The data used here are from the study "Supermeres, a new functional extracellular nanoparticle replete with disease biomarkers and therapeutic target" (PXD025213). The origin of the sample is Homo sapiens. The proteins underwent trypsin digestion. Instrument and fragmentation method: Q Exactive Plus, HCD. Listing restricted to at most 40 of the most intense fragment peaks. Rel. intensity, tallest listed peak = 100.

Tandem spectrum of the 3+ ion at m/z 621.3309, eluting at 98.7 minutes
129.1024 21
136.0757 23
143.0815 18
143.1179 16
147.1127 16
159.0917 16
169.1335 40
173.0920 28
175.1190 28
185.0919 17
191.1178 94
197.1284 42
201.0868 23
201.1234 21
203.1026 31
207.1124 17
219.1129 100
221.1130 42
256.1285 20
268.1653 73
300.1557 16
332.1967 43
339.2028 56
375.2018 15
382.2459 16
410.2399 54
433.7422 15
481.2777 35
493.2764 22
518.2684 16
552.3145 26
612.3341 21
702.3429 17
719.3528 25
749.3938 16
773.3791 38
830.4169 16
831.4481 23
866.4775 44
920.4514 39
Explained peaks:
mz,ion
221.11,y2
219.11,b2
332.20,b3
702.34,b7
773.38,b8
920.45,b9
203.10,y2-H2O
612.33,y7-H2O
191.12,a2
256.13,internal-PSA
268.17,internal-APV
300.16,internal-LAD
339.20,internal-AAPV
410.24,internal-PVAAA
Peptide: AFLADPSAFVAAAPVAAATT
Match confidence: very likely
Modified residues: none
Elemental formula: C86H132N20O26
Precursor mass error: +4.7 ppm
Cleavages seen: 6 of 19
Protein match: Large ribosomal subunit protein uL10 (RPLP0, P05388)
Specificity: one end was not made by the enzyme